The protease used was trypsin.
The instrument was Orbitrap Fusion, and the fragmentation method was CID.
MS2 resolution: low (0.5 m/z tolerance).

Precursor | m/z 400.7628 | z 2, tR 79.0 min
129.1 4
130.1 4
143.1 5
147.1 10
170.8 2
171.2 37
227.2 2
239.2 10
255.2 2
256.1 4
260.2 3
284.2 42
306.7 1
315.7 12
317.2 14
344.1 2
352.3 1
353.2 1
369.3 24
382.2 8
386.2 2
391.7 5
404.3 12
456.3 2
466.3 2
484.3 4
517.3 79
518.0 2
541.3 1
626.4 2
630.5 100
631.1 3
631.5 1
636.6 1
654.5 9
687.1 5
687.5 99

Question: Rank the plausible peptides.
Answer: LGLLSGLK
How sure: 99%

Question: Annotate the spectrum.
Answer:
y1: 147.1
y2: 260.2
y3: 317.2
y4: 404.3
y5: 517.3
y6: 630.5
y6++: 315.7
y7: 687.5
b2: 171.2
b3: 284.2
b5: 484.3
b7: 654.5
y1-H2O: 129.1
b5-H2O: 466.3
a2: 143.1
a3: 256.1
a4: 369.3
a7: 626.4
p-H2O++: 391.7

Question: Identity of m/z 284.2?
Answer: Ion b3 is the peak at m/z 284.2: the first 3 residues (LGL), charge 1+.